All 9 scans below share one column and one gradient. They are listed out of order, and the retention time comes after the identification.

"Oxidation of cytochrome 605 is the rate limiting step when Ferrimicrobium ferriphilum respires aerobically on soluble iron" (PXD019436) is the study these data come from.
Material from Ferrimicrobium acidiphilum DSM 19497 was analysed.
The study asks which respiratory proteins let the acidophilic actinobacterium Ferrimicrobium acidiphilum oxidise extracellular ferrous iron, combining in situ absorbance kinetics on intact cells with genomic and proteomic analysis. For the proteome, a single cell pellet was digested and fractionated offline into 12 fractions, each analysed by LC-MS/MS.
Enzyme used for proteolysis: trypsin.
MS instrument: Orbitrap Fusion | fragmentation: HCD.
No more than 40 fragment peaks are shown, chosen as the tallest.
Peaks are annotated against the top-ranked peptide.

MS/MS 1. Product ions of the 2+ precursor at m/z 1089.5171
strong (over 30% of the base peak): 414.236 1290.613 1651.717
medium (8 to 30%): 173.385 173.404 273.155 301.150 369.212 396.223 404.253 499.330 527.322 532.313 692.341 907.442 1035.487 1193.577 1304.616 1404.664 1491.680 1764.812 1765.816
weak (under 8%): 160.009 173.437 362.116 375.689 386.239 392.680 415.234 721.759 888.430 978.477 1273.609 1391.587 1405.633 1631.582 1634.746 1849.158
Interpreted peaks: 404.253 [y4]; 532.313 [y6]; 692.341 [y7]; 907.442 [y9]; 978.477 [y10]; 1035.487 [y11]; 1193.577 [y13]; 1290.613 [y14]; 1404.664 [y15]; 1491.680 [y16]; 1651.717 [y17]; 1764.812 [y18]; 301.150 [b4]; 414.236 [b5]; 527.322 [b6]; 888.430 [b9]; 386.239 [y4-18]; 1273.609 [y14-17]; 396.223 [b5-18]; 273.155 [a4]; 499.330 [a6]; 362.116 [int C(cam)SN]; 1765.816 [y18 iso1]
What it could be:
* SGGVLIC(cam)SNPGTGASQC(cam)GAGISK: 0.99
Retention time: 26.6 min

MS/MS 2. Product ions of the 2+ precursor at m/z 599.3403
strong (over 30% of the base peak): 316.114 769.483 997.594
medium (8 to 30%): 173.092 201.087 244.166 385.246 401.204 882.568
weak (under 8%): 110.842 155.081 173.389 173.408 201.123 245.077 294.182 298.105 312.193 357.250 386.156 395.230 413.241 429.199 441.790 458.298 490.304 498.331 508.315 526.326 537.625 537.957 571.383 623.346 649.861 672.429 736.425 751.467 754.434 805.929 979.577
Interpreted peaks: 244.166 [y2]; 357.250 [y3]; 458.298 [y4]; 571.383 [y5]; 672.429 [y6]; 769.483 [y7]; 385.246 [y7^2+]; 882.568 [y8]; 441.790 [y8^2+]; 997.594 [y9]; 201.087 [b2]; 316.114 [b3]; 429.199 [b4]; 751.467 [y7-18]; 979.577 [y9-18]; 298.105 [b3-18]; 173.092 [a2]; 401.204 [a4]; 245.077 [int EN(deam)]; 294.182 [int LPT-18]; 312.193 [int LPT]; 413.241 [int PTLT]; 526.326 [int PTLTL]
What it could be:
* AEN(deam)LPTLTLPK: 0.99
Retention time: 33.6 min

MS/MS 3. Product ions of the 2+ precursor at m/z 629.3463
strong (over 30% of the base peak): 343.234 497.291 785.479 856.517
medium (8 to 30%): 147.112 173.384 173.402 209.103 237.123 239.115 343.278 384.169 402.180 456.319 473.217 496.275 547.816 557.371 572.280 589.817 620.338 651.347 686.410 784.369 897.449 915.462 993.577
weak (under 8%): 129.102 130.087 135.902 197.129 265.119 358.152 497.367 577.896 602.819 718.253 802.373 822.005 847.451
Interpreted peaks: 147.112 [y1]; 343.234 [y3]; 456.319 [y4]; 557.371 [y5]; 686.410 [y6]; 785.479 [y7]; 856.517 [y8]; 993.577 [y9]; 497.291 [y9^2+]; 547.816 [y10^2+]; 265.119 [b2]; 402.180 [b3]; 473.217 [b4]; 572.280 [b5]; 802.373 [b7]; 915.462 [b8]; 129.102 [y1-18]; 130.087 [y1-17]; 384.169 [b3-18]; 784.369 [b7-18]; 897.449 [b8-18]; 237.123 [a2]; 620.338 [precursor-18^2+]; 197.129 [int PV]; 209.103 [int HA]; 239.115 [int TH]
What it could be:
* YTHAVETLPVK: 0.99
Retention time: 22.0 min

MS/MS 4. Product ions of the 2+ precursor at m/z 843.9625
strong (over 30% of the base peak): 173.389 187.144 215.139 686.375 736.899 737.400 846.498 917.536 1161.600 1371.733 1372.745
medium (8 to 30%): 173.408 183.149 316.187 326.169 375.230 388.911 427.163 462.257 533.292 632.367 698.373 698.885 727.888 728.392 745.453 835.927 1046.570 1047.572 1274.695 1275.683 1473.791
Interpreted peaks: 375.230 [y3]; 462.257 [y4]; 533.292 [y5]; 632.367 [y6]; 745.453 [y7]; 846.498 [y8]; 917.536 [y9]; 1046.570 [y10]; 1161.600 [y11]; 1274.695 [y12]; 1371.733 [y13]; 686.375 [y13^2+]; 736.899 [y14^2+]; 215.139 [b2]; 316.187 [b3]; 727.888 [y14-18^2+]; 728.392 [y14-17^2+]; 187.144 [a2]; 737.400 [y14^2+ iso1]; 1372.745 [y13 iso1]
What it could be:
* TLTPLDEATLVASVQ(deam)K: 0.98
Retention time: 38.9 min

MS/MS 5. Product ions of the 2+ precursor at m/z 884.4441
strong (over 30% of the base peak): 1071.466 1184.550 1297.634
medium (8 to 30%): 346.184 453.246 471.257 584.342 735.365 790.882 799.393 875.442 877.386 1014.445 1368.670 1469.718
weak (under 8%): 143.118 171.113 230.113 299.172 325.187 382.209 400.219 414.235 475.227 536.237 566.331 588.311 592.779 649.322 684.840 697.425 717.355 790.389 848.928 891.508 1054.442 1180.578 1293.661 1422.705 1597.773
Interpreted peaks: 346.184 [y3]; 475.227 [y4]; 588.311 [y5]; 717.355 [y6]; 877.386 [y7]; 1014.445 [y8]; 1071.466 [y9]; 536.237 [y9^2+]; 1184.550 [y10]; 592.779 [y10^2+]; 1297.634 [y11]; 649.322 [y11^2+]; 1368.670 [y12]; 684.840 [y12^2+]; 1469.718 [y13]; 735.365 [y13^2+]; 1597.773 [y14]; 799.393 [y14^2+]; 848.928 [y15^2+]; 171.113 [b2]; 299.172 [b3]; 400.219 [b4]; 471.257 [b5]; 584.342 [b6]; 697.425 [b7]; 891.508 [b9]; 1180.578 [b11]; 1293.661 [b12]; 1422.705 [b13]; 1054.442 [y9-17]; 790.389 [y14-18^2+]; 790.882 [y14-17^2+]; 382.209 [b4-18]; 453.246 [b5-18]; 566.331 [b6-18]; 143.118 [a2]; 875.442 [precursor-18^2+]; 230.113 [int QT]; 414.235 [int QTAL]
What it could be:
* AVQTALIGHC(cam)ELQ(deam)GNR: 0.99
Retention time: 25.6 min

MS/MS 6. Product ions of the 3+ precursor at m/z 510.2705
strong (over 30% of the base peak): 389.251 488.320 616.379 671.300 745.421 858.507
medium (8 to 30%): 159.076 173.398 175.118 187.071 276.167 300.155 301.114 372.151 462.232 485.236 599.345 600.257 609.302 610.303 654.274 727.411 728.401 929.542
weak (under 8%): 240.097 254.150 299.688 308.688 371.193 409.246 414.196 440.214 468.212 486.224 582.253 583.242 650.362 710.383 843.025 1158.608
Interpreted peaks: 175.118 [y1]; 276.167 [y2]; 389.251 [y3]; 488.320 [y4]; 616.379 [y5]; 308.688 [y5^2+]; 745.421 [y6]; 858.507 [y7]; 929.542 [y8]; 1158.608 [y10]; 187.071 [b2]; 300.155 [b3]; 371.193 [b4]; 486.224 [b5]; 600.257 [b6]; 671.300 [b7]; 599.345 [y5-17]; 299.688 [y5-18^2+]; 727.411 [y6-18]; 728.401 [y6-17]; 468.212 [b5-18]; 582.253 [b6-18]; 583.242 [b6-17]; 654.274 [b7-17]; 159.076 [a2]; 301.114 [int ADN]; 372.151 [int ADNA]; 414.196 [int IADN]
What it could be:
* DAIADNALQ(deam)QVLTR: 0.98
Retention time: 39.2 min

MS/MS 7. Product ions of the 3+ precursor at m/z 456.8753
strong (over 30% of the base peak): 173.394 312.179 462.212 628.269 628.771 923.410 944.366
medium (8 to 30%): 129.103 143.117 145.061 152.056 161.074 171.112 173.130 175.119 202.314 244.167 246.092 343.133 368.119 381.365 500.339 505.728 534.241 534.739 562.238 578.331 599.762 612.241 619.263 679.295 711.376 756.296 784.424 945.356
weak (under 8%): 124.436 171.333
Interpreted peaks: 175.119 [y1]; 312.179 [y2]; 679.295 [y5]; 923.410 [y7]; 462.212 [y7^2+]; 505.728 [y8^2+]; 534.241 [y9^2+]; 599.762 [y10^2+]; 628.269 [y11^2+]; 171.112 [b2]; 619.263 [y11-18^2+]; 143.117 [a2]; 145.061 [int GS]; 246.092 [int GMG]; 368.119 [int HDD]; 612.241 [int PFHDD]; 534.739 [y9^2+ iso1]; 628.771 [y11^2+ iso1]
What it could be:
* IGMGSPFHDDHR: 0.99
Retention time: 22.1 min

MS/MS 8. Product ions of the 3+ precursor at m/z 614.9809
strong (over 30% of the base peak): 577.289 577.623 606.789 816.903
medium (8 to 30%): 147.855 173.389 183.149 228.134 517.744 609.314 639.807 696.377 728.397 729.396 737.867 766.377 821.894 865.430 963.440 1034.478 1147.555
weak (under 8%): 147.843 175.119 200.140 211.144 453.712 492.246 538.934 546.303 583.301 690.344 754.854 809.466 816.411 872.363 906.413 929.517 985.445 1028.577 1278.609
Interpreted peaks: 175.119 [y1]; 690.344 [y5]; 906.413 [y7]; 453.712 [y7^2+]; 963.440 [y8]; 1034.478 [y9]; 517.744 [y9^2+]; 1147.555 [y10]; 1278.609 [y11]; 639.807 [y11^2+]; 737.867 [y13^2+]; 766.377 [y14^2+]; 816.903 [y15^2+]; 865.430 [y16^2+]; 577.289 [y16^3+]; 211.144 [b2]; 696.377 [b7]; 809.466 [b8]; 183.149 [a2]; 609.314 [precursor-17^3+]; 577.623 [y16^3+ iso1]
What it could be:
* LPTGPVMIAGSEEQ(deam)KER: 0.95
Retention time: 27.2 min

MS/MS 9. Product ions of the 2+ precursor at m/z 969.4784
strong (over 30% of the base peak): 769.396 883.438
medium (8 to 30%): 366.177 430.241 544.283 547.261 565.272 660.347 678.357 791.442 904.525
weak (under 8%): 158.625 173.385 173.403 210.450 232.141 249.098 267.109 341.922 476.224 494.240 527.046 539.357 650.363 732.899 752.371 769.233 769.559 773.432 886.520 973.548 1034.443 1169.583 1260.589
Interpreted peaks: 232.141 [y2]; 430.241 [y4]; 544.283 [y5]; 769.396 [y7]; 883.438 [y8]; 1260.589 [y11]; 267.109 [b2]; 366.177 [b3]; 494.240 [b4]; 565.272 [b5]; 678.357 [b6]; 791.442 [b7]; 904.525 [b8]; 752.371 [y7-17]; 249.098 [b2-18]; 476.224 [b4-18]; 547.261 [b5-18]; 660.347 [b6-18]; 773.432 [b7-18]; 886.520 [b8-18]; 650.363 [a6]
What it could be:
* EHVQAIILC(triox)NPQNPTGR: 0.90
Retention time: 29.3 min